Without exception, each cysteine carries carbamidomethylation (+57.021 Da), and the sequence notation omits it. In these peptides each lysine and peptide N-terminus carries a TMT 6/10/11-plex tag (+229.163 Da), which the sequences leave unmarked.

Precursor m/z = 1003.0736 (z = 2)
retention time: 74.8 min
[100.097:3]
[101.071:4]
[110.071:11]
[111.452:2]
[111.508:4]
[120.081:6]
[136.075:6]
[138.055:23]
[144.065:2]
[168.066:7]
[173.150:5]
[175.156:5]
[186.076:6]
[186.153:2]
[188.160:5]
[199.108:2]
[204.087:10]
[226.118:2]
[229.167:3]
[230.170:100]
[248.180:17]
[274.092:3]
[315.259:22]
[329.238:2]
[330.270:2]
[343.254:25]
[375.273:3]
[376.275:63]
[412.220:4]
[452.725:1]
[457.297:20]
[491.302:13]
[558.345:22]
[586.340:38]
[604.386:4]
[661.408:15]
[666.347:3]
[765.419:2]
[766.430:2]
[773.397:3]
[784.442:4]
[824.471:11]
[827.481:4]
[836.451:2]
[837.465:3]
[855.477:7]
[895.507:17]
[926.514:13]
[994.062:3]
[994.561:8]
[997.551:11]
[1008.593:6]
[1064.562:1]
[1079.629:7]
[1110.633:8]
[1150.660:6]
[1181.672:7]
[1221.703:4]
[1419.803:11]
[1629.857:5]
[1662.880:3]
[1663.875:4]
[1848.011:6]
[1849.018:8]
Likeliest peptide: INEPTAAAIAYGLDK - 80%; alternatively INEPTAAALAYGLDK - 20%
Ions assigned under the best match: y_1 (376.275) | y_2 (491.302) | y_3 (604.386) | y_4 (661.408) | y_5 (824.471) | y_6 (895.507) | y_7 (1008.593) | y_8 (1079.629) | y_9 (1150.660) | y_10 (1221.703) | y_12 (1419.803) | y_14 (1662.880) | b_1 (343.254) | b_2 (457.297) | b_3 (586.340) | b_5 (784.442) | b_6 (855.477) | b_7 (926.514) | b_8 (997.551) | b_9 (1110.633) | b_10 (1181.672) | b_14 (1629.857) | b_5-H2O (766.430) | b_6-H2O (837.465) | a_1 (315.259) | a_3 (558.345) | a_6 (827.481) | parent-H2O^2+ (994.062) | parent-NH3^2+ (994.561) | PT internal (199.108) | PTAAA internal (412.220) | imm Y (136.075) | cleaved tag (230.170) | y_14 M+1 (1663.875)

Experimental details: Sample species: Oreochromis niloticus niloticus. Peptides were generated by digestion with trypsin. Instrument: Q Exactive; fragmentation: HCD.